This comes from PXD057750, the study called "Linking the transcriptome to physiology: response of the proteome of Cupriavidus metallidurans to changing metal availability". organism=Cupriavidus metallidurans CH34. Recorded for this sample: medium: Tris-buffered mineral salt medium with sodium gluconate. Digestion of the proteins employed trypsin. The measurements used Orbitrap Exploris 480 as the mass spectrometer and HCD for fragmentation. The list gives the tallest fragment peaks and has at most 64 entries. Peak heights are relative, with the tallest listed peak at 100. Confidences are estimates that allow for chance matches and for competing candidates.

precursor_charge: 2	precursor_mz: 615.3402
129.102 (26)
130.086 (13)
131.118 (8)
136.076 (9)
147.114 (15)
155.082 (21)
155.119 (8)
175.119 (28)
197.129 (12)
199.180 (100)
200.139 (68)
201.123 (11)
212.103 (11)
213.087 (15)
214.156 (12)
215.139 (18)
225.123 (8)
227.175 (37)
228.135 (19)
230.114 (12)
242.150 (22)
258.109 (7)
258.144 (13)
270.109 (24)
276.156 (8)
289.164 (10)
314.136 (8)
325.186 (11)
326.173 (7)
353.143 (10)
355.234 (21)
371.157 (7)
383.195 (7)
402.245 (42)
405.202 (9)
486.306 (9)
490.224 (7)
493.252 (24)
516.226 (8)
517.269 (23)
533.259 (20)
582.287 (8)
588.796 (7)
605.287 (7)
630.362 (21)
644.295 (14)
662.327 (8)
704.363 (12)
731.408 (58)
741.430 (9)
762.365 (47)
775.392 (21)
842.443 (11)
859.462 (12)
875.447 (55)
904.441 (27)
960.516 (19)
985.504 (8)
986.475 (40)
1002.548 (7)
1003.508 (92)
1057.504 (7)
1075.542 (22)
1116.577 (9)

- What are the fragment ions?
  - y1 +K, 147.114
- y2 +E, 276.156
- y3 +E, 405.202
- y4 +Q, 533.259
- y6 +TQ, 762.365
- y7 +L, 875.447
- y8 +Q, 1003.508
- y9 +L, 1116.577
- b2 +IL, 227.175
- b3 +Q, 355.234
- y1-H2O, 129.102
- y1-NH3, 130.086
- y2-H2O, 258.144
- y4-NH3, 516.226
- y5-NH3, 644.295
- y8-H2O, 985.504
- y8-NH3, 986.475
- y8-H2O 2+, 493.252
- a2, 199.180
- internal LT-H2O, 197.129
- internal TQ-H2O, 212.103
- internal LQ-CO, 214.156
- internal LT, 215.139
- internal TQ, 230.114
- internal LQ, 242.150
- internal QE, 258.109

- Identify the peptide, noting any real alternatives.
  #1 ILQLTQQEEK, probability 0.99
Another precursor seems to contribute: GPDTQTIDLGGR (2+), giving b2 155.082, y1 175.119, b3 270.109, y3 289.164, b4 371.157, y4 402.245, y6 630.362, y7 731.408, y8 859.462, y9 960.516, y10 1075.542